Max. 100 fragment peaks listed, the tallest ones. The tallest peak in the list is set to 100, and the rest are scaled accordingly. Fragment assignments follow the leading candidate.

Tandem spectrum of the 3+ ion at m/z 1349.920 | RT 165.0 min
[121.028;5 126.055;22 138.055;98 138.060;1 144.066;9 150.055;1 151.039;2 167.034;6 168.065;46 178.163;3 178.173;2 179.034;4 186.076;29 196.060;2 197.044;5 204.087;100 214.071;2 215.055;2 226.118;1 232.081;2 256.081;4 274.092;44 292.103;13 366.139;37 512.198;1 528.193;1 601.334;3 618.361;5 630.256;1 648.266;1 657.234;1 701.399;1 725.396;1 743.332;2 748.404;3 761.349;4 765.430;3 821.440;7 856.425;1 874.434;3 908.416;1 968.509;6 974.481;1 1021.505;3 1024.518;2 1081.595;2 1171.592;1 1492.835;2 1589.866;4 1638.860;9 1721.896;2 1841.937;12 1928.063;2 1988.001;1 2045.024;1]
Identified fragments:
- y(5), 618.361
- y(6), 765.430
- b(6), 648.266
- b(7), 761.349
- b(8), 874.434
- b(9), 1021.505
- y(5)-17, 601.334
- y(6)-17, 748.404
- b(6)-18, 630.256
- b(7)-18, 743.332
- b(8)-18, 856.425
- HexNAc fragment oxonium, 138.055
- HexNAc fragment oxonium, 144.066
- HexNAc-2H2O oxonium, 168.065
- HexNAc-H2O oxonium, 186.076
- HexNAc oxonium, 204.087
- NeuAc-H2O oxonium, 274.092
- NeuAc oxonium, 292.103
- HexHexNAc oxonium, 366.139
- HexHexNAcFuc oxonium, 512.198
- Hex2HexNAc oxonium, 528.193
- HexHexNAcNeuAc oxonium, 657.234
- Y0, 1638.860
- Y1, 1841.937
- Y1+Fuc, 1988.001
- Y2, 2045.024
Rank 1: MTQESALIFPFLNK, glycosylated (about 2409 Da of glycan, composition uncertain) - 0.90
Neutral mass: 4046.738 Da

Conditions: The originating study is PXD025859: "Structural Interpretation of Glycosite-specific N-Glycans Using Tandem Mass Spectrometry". Conditions of this sample: organism: Mus musculus; material: brain; treatment: untreated; extract: C18 desalting, MAX then HILIC glycopeptide enrichment. The enzyme used for digestion was trypsin. Note that the data were acquired on Orbitrap Fusion Lumos with HCD fragmentation.